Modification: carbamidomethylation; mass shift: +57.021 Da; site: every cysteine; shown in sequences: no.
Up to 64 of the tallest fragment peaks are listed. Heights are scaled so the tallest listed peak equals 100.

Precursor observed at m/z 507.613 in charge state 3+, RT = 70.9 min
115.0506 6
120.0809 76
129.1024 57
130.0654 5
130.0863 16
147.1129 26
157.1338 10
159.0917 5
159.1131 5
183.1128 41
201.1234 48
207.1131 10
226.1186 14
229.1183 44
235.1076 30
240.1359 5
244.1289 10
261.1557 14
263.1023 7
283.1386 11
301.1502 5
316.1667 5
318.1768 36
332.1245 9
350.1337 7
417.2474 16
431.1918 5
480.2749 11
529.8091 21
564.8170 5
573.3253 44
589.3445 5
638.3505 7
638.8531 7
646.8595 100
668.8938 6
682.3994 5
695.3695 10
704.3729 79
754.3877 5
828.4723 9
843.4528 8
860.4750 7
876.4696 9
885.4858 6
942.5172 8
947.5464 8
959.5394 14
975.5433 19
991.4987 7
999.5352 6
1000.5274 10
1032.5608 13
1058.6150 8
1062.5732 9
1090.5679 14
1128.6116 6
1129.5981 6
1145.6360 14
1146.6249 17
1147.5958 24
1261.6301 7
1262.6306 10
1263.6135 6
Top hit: LDFSVVRTWVGNK
ID confidence: 0.99
Mods: none | Chemical formula: C70H109N19O19 | Bonds covered: 10 of 12 | Source protein: Highly divergent homeobox (HDX, Q7Z353) | Residues: 43-55 | Protein's organism: Homo sapiens | Order not fixed by the main ion series: L1-D2, T8-W9
Peaks accounted for:
y1	147.1129
y2	261.1557
y3	318.1768
y4	417.2474
y6	704.3729
y7	860.4750
y8	959.5394
y8 2+	480.2749
y9	1058.6150
y9 2+	529.8091
y10	1145.6360
y10 2+	573.3253
y11 2+	646.8595
b2	229.1183
y1-H2O	129.1024
y1-NH3	130.0863
y2-NH3	244.1289
y3-NH3	301.1502
y7-NH3	843.4528
y8-NH3	942.5172
y10-NH3	1128.6116
y10-NH3 2+	564.8170
y11-NH3 2+	638.3505
y12-H2O 2+	695.3695
a2	201.1234
internal-FS-CO	207.1131
internal-FS	235.1076
internal-DF	263.1023
internal-DFS-H2O	332.1245
internal-DFS	350.1337
Imm-F	120.0809
Imm-W	159.0917
y11-NH3 2+ isotope	638.8531

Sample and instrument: The sample originates from Homo sapiens. Recorded for this sample: strain: U2OS; treatment: hydroxyurea; time: 24 h; extract: His10-SUMO-2 conjugate purification (denaturing). Protease used: trypsin. How were the ions fragmented? By HCD.